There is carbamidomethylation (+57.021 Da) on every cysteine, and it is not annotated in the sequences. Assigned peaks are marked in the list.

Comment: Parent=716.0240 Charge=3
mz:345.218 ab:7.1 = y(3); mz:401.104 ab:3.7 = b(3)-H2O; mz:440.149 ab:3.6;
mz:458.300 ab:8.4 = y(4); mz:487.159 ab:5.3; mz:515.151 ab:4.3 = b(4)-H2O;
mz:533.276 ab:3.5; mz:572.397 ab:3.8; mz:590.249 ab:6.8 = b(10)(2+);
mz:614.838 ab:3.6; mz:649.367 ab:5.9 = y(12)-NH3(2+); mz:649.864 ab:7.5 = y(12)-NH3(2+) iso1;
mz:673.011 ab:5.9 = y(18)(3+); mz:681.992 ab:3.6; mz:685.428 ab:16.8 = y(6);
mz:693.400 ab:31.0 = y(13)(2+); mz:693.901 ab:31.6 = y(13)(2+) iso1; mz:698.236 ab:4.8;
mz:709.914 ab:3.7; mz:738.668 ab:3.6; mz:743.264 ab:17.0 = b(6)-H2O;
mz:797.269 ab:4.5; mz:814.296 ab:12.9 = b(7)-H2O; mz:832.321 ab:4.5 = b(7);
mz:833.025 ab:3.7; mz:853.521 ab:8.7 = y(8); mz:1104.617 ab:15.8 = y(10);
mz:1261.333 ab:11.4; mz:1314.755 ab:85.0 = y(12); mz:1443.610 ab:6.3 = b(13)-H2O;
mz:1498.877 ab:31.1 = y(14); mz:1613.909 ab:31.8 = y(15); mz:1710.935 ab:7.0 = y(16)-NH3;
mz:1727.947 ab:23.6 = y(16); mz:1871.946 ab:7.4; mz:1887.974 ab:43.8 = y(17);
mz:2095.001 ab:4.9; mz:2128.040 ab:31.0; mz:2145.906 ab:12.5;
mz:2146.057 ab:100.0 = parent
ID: EECNDLAPLHNPANLIGIR, probability 0.75 or EECNDLAPLHNPANIIGIR, probability 0.25

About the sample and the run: Digest: trypsin.